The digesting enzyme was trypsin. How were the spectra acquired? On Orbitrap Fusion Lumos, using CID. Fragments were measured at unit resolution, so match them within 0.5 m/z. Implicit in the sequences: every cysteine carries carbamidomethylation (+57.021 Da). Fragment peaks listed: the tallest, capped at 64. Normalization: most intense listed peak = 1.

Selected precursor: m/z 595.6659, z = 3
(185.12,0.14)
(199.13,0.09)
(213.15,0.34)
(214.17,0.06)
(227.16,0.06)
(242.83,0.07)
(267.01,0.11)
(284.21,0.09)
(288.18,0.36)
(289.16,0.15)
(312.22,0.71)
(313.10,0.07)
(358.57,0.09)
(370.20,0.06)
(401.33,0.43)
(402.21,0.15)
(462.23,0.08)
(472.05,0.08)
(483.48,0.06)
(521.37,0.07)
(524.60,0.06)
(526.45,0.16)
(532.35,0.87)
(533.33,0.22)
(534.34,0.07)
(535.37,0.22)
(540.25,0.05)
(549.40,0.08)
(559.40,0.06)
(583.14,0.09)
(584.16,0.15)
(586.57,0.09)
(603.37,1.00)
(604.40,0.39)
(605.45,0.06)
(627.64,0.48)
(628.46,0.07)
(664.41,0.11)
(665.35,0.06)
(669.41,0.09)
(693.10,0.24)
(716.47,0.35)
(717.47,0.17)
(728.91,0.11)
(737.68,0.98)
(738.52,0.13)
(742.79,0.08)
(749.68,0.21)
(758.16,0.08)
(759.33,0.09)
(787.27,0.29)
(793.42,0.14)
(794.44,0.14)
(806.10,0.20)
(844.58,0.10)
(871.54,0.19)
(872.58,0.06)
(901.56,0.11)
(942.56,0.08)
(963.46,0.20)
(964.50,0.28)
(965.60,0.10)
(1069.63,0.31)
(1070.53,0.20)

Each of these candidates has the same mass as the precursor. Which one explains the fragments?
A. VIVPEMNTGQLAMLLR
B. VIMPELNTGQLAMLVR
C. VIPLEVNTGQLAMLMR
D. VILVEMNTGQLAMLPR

The answer is A, VIVPEMNTGQLAMLLR. Compare the matched b and y ions: 15 for A, 2 for B, 3 for C and 2 for D.

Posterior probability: 99%
Peaks accounted for:
185.12 → a(2)
213.15 → b(2)
284.21 → a(3)
288.18 → y(2)
312.22 → b(3)
401.33 → y(3)
402.21 → y(3) M+1
462.23 → b(9)-H2O 2+
526.45 → b(10)-H2O 2+
532.35 → y(4)
533.33 → y(4) M+1
535.37 → b(10) 2+
603.37 → y(5)
604.40 → y(5) M+1
627.64 → b(12) 2+
669.41 → b(6)
693.10 → b(13) 2+
716.47 → y(6)
717.47 → y(6) M+1
737.68 → y(13) 2+
749.68 → b(14) 2+
787.27 → y(14) 2+
806.10 → b(15) 2+
844.58 → y(7)
901.56 → y(8)
1069.63 → b(10)
1070.53 → b(10) M+1